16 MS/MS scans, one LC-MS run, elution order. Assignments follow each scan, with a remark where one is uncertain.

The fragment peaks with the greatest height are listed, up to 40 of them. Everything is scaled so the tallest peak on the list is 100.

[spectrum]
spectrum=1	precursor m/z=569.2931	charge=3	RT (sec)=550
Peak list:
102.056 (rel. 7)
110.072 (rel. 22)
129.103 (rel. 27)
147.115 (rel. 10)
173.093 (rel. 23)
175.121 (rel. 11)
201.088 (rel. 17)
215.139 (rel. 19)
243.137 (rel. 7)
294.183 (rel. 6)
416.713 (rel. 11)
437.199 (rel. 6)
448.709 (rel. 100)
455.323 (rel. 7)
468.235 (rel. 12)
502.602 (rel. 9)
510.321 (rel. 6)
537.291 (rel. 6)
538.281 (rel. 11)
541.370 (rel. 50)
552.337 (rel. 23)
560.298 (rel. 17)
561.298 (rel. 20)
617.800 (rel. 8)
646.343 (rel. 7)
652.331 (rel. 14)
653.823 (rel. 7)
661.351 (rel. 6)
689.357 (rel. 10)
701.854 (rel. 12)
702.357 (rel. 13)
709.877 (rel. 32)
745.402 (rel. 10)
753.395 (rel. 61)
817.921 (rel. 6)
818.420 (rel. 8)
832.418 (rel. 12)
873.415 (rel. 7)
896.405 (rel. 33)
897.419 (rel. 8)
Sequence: AESPEALRQERYEK (confidence 90%)
Elemental formula: C72H116N22O26; Precursor error: +8.4 ppm; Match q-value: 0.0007; Order taken from the database: E5-E13
Matched peaks: 102.056 (imm E) | 129.103 (y1-H2O) | 147.115 (y1) | 173.093 (a2) | 201.088 (b2) | 502.602 (y12³⁺) | 661.351 (y10²⁺) | 709.877 (y11²⁺) | 753.395 (y12²⁺) | 817.921 (y13²⁺) | 818.420 (y13²⁺ isotope)

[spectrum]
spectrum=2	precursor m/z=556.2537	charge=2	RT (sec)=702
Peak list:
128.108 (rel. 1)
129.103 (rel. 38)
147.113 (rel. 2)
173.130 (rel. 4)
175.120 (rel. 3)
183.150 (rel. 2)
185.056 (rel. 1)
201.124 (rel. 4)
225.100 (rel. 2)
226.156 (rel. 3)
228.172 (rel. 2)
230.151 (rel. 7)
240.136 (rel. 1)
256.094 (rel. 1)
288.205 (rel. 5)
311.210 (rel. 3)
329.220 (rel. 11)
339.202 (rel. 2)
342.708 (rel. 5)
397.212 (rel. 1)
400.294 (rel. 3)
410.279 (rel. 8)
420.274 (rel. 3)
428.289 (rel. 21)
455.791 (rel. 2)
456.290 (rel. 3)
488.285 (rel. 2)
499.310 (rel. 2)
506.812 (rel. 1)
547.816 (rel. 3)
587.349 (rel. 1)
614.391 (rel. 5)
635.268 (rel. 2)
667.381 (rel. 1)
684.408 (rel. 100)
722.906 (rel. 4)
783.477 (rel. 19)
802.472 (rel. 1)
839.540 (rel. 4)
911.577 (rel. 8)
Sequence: EAYLDSEER (confidence 90%)
Elemental formula: C46H70N12O20; Precursor error: +8.9 ppm; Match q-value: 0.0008; Order taken from the database: E1-L4, D5-E8
Matched peaks: 175.120 (y1) | 635.268 (y5)
Likely interfering peptide: VTKVPVAEIR, charge 2, m/z 556.35; its peaks: 201.124 (b2) | 288.205 (y2) | 329.220 (b3) | 428.289 (b4) | 488.285 (y4) | 587.349 (y5) | 684.408 (y6) | 783.477 (y7)

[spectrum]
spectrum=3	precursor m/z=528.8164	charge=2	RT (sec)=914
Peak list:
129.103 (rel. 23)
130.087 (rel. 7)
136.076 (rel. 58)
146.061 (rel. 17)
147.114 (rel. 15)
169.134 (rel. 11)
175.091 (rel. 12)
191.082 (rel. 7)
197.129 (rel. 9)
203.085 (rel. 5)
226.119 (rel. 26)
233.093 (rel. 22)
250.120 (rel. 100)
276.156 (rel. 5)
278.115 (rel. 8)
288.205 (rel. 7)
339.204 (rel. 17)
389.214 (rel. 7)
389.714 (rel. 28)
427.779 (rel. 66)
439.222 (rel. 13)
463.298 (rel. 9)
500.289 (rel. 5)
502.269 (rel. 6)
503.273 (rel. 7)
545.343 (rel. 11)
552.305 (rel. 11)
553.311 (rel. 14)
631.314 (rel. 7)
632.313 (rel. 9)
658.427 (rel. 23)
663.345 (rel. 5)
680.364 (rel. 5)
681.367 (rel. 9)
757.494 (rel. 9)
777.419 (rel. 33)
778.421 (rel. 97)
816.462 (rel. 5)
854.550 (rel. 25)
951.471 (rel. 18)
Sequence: MAPVIKELR (confidence 99%)
Elemental formula: C47H85N13O12S; Precursor error: +2.0 ppm; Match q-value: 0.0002; Order taken from the database: K6-E7, L8-R9
Matched peaks: 175.091 (a2) | 203.085 (b2) | 288.205 (y2) | 427.779 (y7²⁺) | 463.298 (y8²⁺) | 545.343 (y4) | 658.427 (y5) | 757.494 (y6) | 854.550 (y7)
Likely interfering peptide: NYPQIYEK, charge 2, m/z 527.77; its peaks: 147.114 (y1) | 276.156 (y2) | 278.115 (b2) | 439.222 (y3) | 552.305 (y4) | 680.364 (y5) | 777.419 (y6)

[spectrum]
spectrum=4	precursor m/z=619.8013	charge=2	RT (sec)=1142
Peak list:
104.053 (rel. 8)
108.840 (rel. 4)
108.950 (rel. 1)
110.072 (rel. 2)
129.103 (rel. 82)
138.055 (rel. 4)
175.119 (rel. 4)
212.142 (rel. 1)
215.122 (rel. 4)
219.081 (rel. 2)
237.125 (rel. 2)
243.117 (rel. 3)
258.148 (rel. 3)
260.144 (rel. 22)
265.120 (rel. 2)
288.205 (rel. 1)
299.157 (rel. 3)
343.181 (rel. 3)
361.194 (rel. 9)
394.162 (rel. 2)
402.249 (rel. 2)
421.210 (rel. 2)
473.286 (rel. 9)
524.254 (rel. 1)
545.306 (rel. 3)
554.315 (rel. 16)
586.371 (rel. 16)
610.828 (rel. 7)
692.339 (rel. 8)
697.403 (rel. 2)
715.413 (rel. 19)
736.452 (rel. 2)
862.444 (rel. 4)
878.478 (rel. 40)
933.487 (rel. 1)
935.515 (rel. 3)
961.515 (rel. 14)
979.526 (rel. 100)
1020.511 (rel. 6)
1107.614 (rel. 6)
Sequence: AM[Oxidation]SAGLPESFGR (confidence 90%)
Elemental formula: C52H83N15O18S; Precursor error: +9.6 ppm; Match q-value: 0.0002; Order taken from the database: A1-M2, G5-L6, P7-G11
Matched peaks: 104.053 (imm M) | 175.119 (y1) | 219.081 (b2) | 692.339 (y6) | 862.444 (y8) | 933.487 (y9) | 1020.511 (y10)
Likely interfering peptide: MKTYELANLR, charge 2, m/z 619.84; its peaks: 260.144 (b2) | 288.205 (y2) | 361.194 (b3) | 402.249 (y3) | 473.286 (y4) | 524.254 (b4) | 586.371 (y5) | 715.413 (y6) | 878.478 (y7) | 979.526 (y8) | 1107.614 (y9)

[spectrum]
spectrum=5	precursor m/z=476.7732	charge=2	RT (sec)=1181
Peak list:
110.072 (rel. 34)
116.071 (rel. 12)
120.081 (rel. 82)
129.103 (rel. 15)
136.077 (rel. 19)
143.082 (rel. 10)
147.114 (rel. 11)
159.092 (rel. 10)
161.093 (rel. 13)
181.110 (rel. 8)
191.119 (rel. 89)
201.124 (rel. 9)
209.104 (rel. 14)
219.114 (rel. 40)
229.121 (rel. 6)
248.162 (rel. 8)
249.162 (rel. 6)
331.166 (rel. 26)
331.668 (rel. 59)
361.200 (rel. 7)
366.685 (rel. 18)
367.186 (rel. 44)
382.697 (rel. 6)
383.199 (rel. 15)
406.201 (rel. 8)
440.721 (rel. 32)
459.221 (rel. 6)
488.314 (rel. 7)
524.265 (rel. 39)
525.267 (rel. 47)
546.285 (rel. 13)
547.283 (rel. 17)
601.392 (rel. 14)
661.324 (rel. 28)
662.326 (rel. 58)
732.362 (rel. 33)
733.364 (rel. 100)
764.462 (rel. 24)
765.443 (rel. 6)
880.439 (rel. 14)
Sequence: STYIEVIK (confidence 90%)
Elemental formula: C44H73N9O14; Precursor error: +4.4 ppm; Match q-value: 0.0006; Order taken from the database: S1-T2, E5-I7
Matched peaks: 129.103 (y1-H2O) | 136.077 (imm Y) | 147.114 (y1) | 161.093 (a2) | 488.314 (y4) | 601.392 (y5) | 764.462 (y6)

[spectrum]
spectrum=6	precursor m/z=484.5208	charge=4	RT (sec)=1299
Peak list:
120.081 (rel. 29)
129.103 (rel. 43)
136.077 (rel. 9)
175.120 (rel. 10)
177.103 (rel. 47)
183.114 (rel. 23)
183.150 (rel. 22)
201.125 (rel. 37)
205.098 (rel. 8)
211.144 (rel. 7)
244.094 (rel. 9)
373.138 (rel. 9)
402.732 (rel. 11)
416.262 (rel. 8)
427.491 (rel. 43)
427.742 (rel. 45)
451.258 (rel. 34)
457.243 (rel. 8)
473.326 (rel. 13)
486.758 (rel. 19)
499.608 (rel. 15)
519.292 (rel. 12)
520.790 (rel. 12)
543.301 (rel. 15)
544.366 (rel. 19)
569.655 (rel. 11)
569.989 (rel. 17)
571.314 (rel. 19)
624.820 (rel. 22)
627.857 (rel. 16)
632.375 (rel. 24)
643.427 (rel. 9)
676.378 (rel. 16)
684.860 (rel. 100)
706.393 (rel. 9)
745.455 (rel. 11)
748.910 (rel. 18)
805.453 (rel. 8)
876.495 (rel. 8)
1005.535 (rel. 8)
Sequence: EVPLKPGELGMRPDQLR (confidence 99%)
Elemental formula: C84H143N25O25S; Precursor error: +6.9 ppm; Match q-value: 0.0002; Order taken from the database: E1-V2, P6-E8, G10-D14, Q15-L16
Matched peaks: 175.120 (y1) | 201.125 (a2) | 416.262 (y3) | 427.491 (y15⁴⁺) | 427.742 (y15⁴⁺ isotope) | 486.758 (y8²⁺) | 499.608 (y13³⁺) | 543.301 (y9²⁺) | 569.655 (y15³⁺) | 569.989 (y15³⁺ isotope) | 684.860 (y12²⁺) | 748.910 (y13²⁺) | 805.453 (y14²⁺)

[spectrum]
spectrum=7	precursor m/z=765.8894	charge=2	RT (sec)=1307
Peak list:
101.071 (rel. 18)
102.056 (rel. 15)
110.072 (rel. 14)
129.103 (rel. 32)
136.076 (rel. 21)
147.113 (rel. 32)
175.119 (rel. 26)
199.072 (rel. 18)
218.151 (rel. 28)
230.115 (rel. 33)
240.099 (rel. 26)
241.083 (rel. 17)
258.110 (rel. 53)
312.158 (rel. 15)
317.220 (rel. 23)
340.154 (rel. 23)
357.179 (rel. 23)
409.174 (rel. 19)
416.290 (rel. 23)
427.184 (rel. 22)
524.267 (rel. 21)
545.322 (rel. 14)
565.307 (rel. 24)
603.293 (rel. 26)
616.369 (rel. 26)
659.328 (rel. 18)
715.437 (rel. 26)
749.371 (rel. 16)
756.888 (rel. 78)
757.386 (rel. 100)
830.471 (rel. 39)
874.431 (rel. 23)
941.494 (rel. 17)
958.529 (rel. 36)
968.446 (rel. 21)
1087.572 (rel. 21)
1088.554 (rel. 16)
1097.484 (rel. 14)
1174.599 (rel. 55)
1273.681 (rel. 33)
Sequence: QEVSEQDVAEVVAK (confidence 99%)
Elemental formula: C64H107N17O26; Precursor error: +4.5 ppm; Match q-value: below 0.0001; Order taken from the database: Q1-E2, A9-E10
Matched peaks: 101.071 (a1) | 102.056 (imm E) | 129.103 (y1-H2O) | 147.113 (y1) | 218.151 (y2) | 230.115 (a2) | 240.099 (b2-H2O) | 241.083 (b2-NH3) | 258.110 (b2) | 317.220 (y3) | 340.154 (b3-NH3) | 357.179 (b3) | 416.290 (y4) | 427.184 (b4-NH3) | 616.369 (y6) | 715.437 (y7) | 756.888 (precursor-H2O²⁺) | 757.386 (precursor-NH3²⁺) | 830.471 (y8) | 941.494 (y9-NH3) | 958.529 (y9) | 968.446 (b9-H2O) | 1087.572 (y10) | 1097.484 (b10-H2O) | 1174.599 (y11) | 1273.681 (y12)

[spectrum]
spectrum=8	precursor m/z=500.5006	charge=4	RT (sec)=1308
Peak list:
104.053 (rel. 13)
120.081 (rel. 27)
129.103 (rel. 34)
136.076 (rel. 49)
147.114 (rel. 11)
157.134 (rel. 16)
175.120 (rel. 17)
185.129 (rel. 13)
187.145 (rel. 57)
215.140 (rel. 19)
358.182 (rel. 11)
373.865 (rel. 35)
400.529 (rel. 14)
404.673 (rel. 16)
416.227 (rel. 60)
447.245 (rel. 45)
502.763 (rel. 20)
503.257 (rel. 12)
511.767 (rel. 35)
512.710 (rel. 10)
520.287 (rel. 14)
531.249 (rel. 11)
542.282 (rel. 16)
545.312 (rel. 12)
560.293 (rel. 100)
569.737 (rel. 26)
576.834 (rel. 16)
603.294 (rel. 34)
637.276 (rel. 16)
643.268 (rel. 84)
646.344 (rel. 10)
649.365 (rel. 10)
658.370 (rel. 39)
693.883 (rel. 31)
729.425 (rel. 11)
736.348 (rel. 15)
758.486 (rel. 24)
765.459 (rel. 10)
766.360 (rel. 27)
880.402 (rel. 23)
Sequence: MLRSDYNPEMVANFRR (confidence 90%)
Elemental formula: C85H135N27O25S2; Precursor error: +8.4 ppm; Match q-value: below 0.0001; Order taken from the database: M1-D5, M10-R15
Matched peaks: 104.053 (imm M) | 120.081 (imm F) | 136.076 (imm Y) | 175.120 (y1) | 373.865 (y9³⁺) | 447.245 (y7²⁺) | 502.763 (y8-H2O²⁺) | 503.257 (y8-NH3²⁺) | 511.767 (y8²⁺) | 560.293 (y9²⁺) | 603.294 (b5) | 646.344 (y5-NH3) | 766.360 (b6) | 880.402 (b7)

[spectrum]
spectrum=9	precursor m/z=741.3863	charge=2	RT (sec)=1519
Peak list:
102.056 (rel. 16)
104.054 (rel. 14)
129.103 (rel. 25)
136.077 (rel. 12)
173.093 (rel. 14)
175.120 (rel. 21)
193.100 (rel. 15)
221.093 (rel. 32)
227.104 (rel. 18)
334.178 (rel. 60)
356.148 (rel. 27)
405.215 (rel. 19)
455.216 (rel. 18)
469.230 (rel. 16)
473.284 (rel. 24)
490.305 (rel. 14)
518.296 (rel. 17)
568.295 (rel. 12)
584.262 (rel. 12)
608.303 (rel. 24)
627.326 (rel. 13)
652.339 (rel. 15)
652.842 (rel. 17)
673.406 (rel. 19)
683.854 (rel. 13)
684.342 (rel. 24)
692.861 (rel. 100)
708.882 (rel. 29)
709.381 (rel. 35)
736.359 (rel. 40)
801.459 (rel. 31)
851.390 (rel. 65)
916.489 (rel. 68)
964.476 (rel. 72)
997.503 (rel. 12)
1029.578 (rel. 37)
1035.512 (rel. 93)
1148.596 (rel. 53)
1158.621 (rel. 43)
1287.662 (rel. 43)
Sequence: GYILALDQGTTSSR (confidence 99%)
Elemental formula: C63H104N18O23; Precursor error: +4.0 ppm; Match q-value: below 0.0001; Order taken from the database: G1-Y2, G9-S13
Matched peaks: 136.077 (imm Y) | 175.120 (y1) | 193.100 (a2) | 221.093 (b2) | 334.178 (b3) | 490.305 (a5) | 518.296 (b5) | 608.303 (y6) | 736.359 (y7) | 851.390 (y8) | 964.476 (y9) | 1035.512 (y10) | 1148.596 (y11)

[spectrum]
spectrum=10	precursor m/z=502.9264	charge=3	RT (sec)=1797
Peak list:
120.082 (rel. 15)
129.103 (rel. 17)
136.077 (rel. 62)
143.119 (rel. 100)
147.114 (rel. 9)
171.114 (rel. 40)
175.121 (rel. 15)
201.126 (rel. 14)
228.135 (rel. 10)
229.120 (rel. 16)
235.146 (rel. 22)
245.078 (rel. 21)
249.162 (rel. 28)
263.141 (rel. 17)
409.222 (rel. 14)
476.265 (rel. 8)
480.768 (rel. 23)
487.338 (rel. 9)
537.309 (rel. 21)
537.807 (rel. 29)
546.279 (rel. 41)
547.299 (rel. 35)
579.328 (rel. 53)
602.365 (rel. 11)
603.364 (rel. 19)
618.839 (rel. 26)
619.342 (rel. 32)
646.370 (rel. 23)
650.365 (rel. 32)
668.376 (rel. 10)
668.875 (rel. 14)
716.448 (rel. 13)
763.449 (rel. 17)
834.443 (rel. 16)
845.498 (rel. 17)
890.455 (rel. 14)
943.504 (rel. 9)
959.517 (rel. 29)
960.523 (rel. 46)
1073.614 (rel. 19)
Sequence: VFAAPMGSSIWANR (confidence 60%)
Matched peaks: 120.082 (imm F) | 175.121 (y1) | 546.279 (y4) | 890.455 (y8)

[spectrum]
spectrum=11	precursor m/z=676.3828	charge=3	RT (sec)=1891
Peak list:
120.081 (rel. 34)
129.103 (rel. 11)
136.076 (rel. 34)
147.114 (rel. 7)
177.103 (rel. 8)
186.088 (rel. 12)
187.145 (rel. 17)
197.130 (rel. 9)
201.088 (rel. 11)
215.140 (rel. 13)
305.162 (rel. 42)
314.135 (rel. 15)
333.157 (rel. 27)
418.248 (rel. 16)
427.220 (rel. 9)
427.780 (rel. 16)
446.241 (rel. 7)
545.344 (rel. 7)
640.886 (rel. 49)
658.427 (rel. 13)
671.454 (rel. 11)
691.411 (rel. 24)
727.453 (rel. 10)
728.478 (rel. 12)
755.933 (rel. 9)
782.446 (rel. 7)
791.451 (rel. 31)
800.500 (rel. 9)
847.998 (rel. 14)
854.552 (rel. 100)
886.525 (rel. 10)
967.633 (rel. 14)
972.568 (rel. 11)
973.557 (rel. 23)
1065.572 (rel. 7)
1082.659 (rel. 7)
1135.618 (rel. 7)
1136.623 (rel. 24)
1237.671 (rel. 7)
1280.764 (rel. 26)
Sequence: AGGFIAETPTDIPVILREK (confidence 99%)
Elemental formula: C92H151N23O28; Precursor error: +8.2 ppm; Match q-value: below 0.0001; Order taken from the database: A1-G3, P9-T10, P13-V14, L16-E18
Matched peaks: 120.081 (imm F) | 129.103 (y1-H2O) | 147.114 (y1) | 186.088 (b3) | 197.130 (internal PV) | 201.088 (internal AE) | 305.162 (a4) | 314.135 (internal PTD) | 333.157 (b4) | 418.248 (a5) | 427.220 (internal PTDI) | 427.780 (y7²⁺) | 446.241 (b5) | 545.344 (y4) | 640.886 (y11²⁺) | 658.427 (y5) | 691.411 (y12²⁺) | 755.933 (y13²⁺) | 782.446 (y14-H2O²⁺) | 791.451 (y14²⁺) | 847.998 (y15²⁺) | 854.552 (y7) | 967.633 (y8) | 1082.659 (y9) | 1280.764 (y11)

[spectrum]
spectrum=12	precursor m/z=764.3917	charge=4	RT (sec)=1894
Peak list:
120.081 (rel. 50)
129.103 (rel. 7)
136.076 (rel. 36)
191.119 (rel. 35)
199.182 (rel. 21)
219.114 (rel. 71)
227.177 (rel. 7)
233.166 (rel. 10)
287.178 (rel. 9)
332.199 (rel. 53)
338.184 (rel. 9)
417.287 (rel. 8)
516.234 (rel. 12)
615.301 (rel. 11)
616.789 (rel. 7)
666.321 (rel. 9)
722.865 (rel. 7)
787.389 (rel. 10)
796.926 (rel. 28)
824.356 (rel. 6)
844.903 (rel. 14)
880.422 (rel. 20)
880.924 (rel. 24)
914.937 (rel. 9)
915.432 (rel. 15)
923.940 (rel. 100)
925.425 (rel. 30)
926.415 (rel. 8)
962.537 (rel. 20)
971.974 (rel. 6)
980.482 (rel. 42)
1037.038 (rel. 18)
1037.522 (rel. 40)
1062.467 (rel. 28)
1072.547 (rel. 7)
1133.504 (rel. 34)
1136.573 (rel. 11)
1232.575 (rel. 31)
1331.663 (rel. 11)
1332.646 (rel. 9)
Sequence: FLEGHPAVEGVYYPGLESFPQYDLAKK (confidence 60%)
Matched peaks: 120.081 (imm F) | 129.103 (y1-H2O) | 136.076 (imm Y) | 233.166 (a2) | 722.865 (b13-H2O²⁺) | 796.926 (y14²⁺) | 962.537 (y8) | 980.482 (b9) | 1037.522 (b10) | 1136.573 (b11) | 1232.575 (b22-NH3²⁺)
Likely interfering peptide: FALISADELVVAHTNENEYR, charge 3, m/z 764.39; its peaks: 219.114 (b2) | 332.199 (b3) | 338.184 (y2) | 824.356 (y6) | 1062.467 (y8) | 1133.504 (y9)

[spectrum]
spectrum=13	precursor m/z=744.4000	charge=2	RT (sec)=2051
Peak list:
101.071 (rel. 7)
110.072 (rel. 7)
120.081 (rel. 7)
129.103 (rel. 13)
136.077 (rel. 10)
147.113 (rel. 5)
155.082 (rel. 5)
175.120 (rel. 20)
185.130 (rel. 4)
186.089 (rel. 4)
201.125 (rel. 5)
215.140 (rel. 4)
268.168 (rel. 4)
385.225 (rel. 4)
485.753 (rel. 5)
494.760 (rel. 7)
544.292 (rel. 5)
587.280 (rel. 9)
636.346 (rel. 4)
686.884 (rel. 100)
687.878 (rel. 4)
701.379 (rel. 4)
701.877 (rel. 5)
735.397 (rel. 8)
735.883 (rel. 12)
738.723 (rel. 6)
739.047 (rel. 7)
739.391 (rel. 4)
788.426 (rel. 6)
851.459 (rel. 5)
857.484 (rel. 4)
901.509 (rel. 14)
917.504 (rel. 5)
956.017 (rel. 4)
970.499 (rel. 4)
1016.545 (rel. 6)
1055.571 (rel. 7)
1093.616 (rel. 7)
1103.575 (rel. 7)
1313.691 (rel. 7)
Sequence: DLRSDLAQALTER (confidence 99%)
Elemental formula: C61H106N20O23; Precursor error: +7.7 ppm; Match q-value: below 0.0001; Order taken from the database: L2-R3, A7-A9, L10-E12
Matched peaks: 101.071 (imm Q) | 175.120 (y1) | 185.130 (internal LA) | 201.125 (a2) | 215.140 (internal LT) | 385.225 (b3) | 485.753 (b9²⁺) | 587.280 (b5) | 686.884 (y12²⁺) | 735.397 (precursor-H2O²⁺) | 735.883 (precursor-NH3²⁺) | 788.426 (y7) | 901.509 (y8) | 970.499 (b9) | 1016.545 (y9) | 1103.575 (y10) | 1313.691 (b12)

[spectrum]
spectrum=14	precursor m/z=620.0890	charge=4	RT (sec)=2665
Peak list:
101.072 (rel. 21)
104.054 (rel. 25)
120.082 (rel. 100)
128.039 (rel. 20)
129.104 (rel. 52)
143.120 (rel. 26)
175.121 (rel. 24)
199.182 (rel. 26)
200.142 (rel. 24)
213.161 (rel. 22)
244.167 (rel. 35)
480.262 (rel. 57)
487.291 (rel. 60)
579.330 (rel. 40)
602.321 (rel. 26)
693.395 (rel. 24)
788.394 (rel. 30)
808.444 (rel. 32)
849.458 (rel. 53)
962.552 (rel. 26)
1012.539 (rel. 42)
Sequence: LSHAQLAQIIGQITTNWDPATAK (confidence 60%)
Matched peaks: 101.072 (imm Q) | 129.104 (y1-H2O) | 200.142 (y2-H2O) | 487.291 (y5) | 602.321 (y6) | 788.394 (y7) | 849.458 (b8) | 962.552 (b9)

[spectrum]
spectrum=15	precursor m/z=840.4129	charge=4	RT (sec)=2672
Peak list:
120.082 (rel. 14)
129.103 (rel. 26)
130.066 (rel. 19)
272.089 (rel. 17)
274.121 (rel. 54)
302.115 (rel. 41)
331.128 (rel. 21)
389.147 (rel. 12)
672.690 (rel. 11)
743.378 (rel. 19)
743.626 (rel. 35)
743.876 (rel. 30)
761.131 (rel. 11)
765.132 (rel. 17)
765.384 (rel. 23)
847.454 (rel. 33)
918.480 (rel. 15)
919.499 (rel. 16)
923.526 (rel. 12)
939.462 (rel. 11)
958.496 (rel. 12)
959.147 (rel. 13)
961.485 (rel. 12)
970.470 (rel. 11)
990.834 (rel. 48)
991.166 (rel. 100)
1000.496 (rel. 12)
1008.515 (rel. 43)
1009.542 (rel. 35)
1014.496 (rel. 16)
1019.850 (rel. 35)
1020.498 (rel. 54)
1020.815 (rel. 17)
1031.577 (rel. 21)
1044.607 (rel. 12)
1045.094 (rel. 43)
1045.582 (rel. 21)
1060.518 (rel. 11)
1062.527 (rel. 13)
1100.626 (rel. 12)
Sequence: DWSPGEEDWKLPEEWKDTVLAGMADRLGK (confidence 90%)
Elemental formula: C150H224N38O48S; Precursor error: +7.4 ppm; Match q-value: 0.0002; Order taken from the database: D1-W2, E6-L11, P12-V19, G22-K29
Matched peaks: 129.103 (y1-H2O) | 274.121 (a2) | 302.115 (b2) | 389.147 (b3) | 672.690 (y18³⁺) | 743.378 (y26⁴⁺) | 743.626 (y26⁴⁺ isotope) | 743.876 (y26⁴⁺ 2nd isotope) | 765.132 (y27⁴⁺) | 765.384 (y27⁴⁺ isotope) | 847.454 (y8) | 918.480 (y9) | 939.462 (y24³⁺) | 958.496 (y25³⁺) | 990.834 (y26³⁺) | 991.166 (y26³⁺ isotope) | 1008.515 (y18²⁺) | 1019.850 (y27³⁺) | 1031.577 (y10)

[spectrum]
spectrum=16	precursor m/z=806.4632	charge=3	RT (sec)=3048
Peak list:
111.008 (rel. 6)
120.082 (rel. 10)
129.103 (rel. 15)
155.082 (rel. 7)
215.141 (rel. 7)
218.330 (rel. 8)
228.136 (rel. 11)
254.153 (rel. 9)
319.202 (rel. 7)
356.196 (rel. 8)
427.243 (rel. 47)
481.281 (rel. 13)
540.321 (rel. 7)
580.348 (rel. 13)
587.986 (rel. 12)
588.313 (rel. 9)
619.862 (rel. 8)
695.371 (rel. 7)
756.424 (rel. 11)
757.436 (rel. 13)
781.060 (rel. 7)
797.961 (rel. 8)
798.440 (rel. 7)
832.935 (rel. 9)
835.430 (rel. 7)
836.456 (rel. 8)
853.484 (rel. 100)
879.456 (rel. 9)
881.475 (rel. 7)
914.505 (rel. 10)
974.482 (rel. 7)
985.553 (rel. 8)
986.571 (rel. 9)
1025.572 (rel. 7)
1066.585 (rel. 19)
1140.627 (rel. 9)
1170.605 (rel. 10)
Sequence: AGVQAILNFAPGVLNVPPEIELR (confidence 90%)
Elemental formula: C111H181N29O31; Precursor error: +8.2 ppm; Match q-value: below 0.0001; Order taken from the database: A1-V3, A5-I6, L7-F9, P11-L14, N15-V16, P18-R23
Matched peaks: 120.082 (imm F) | 155.082 (internal PG) | 228.136 (b3) | 254.153 (internal PGV) | 356.196 (b4) | 427.243 (y7²⁺) | 481.281 (internal PGVLN) | 540.321 (b6) | 580.348 (internal PGVLNV) | 756.424 (y6) | 836.456 (y7-NH3) | 853.484 (y7) | 914.505 (b9) | 985.553 (b10) | 1066.585 (y9)

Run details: The material is from Acididesulfobacillus acetoxydans. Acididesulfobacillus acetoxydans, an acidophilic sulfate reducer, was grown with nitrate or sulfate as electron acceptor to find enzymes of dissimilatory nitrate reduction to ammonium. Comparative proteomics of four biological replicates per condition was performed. Sample conditions: strain: DSM 29876; material: cells; medium: anoxic basal medium with glycerol and yeast extract; time: mid-exponential phase; treatment: nitrate as electron acceptor (20 mM nitrate). Enzymatic digestion was performed using trypsin. The spectra come from Orbitrap Exploris 480, and fragmentation was by HCD.